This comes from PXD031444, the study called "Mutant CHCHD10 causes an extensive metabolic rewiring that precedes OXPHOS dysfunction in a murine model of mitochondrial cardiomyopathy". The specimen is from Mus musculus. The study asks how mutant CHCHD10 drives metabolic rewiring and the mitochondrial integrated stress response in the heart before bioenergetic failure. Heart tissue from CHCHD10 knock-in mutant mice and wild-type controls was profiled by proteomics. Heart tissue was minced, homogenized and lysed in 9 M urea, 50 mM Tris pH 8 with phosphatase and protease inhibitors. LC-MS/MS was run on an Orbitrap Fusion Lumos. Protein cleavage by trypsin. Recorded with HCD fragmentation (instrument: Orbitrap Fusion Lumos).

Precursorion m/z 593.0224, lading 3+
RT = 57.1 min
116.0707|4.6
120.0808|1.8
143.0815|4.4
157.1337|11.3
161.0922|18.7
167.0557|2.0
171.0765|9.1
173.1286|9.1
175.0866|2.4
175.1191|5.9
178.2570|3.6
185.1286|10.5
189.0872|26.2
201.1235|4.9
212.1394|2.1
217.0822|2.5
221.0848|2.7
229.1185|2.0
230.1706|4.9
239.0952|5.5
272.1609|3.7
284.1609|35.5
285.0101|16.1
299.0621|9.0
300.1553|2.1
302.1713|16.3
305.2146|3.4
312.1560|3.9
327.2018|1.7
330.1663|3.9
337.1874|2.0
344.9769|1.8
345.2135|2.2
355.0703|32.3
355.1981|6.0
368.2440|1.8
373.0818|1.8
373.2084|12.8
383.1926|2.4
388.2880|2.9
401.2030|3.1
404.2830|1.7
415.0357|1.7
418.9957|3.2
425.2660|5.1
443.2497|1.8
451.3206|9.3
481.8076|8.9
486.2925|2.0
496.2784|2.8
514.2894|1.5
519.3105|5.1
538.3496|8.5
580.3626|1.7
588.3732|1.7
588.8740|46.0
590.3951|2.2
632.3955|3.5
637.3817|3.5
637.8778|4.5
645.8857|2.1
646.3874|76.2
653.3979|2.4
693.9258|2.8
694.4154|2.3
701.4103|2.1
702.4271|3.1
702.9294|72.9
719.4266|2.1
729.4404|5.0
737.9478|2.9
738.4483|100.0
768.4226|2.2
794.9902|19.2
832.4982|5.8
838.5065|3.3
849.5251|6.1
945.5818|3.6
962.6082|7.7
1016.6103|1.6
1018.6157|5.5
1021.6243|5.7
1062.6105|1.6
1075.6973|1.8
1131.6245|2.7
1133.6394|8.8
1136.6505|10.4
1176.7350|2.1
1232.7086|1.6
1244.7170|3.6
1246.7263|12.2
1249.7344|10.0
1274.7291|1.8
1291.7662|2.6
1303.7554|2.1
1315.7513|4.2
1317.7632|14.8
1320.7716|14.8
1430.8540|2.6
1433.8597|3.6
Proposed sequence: TSIAIDTIINQK[TMTpro]R (secure)
Modifications: a TMTpro tag on K12
Elemental formula: C71[13C]7H138N20[15N]2O24
Monoisotopic mass: 1776.0430 Da
Error: +1.3 ppm
Bond coverage: 11 of 12
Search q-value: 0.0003
Measured neutral mass: 1776.045 Da
Residues the ladder does not order: Q11-K12
Annotation:
175.1191,y1
368.2440,y3(2+)
849.5251,y4
425.2660,y4(2+)
962.6082,y5
481.8076,y5(2+)
1075.6973,y6
538.3496,y6(2+)
1176.7350,y7
588.8740,y7(2+)
1291.7662,y8
646.3874,y8(2+)
702.9294,y9(2+)
738.4483,y10(2+)
794.9902,y11(2+)
838.5065,y12(2+)
189.0872,b2
302.1713,b3
373.2084,b4
486.2925,b5
590.3951,y2-NH3
832.4982,y4-NH3
945.5818,y5-NH3
580.3626,y7-NH3(2+)
1274.7291,y8-NH3
637.3817,y8-H2O(2+)
637.8778,y8-NH3(2+)
693.9258,y9-H2O(2+)
694.4154,y9-NH3(2+)
729.4404,y10-H2O(2+)
171.0765,b2-H2O
284.1609,b3-H2O
355.1981,b4-H2O
161.0922,a2
345.2135,a4
157.1337,internal IA-CO
173.1286,internal SI-CO
185.1286,internal IA
201.1235,internal SI
217.0822,internal DT
229.1185,internal ID
272.1609,internal SIA
300.1553,internal AID
312.1560,internal IDT-H2O
330.1663,internal IDT
401.2030,internal AIDT
443.2497,internal IDTI
305.2146,intact tag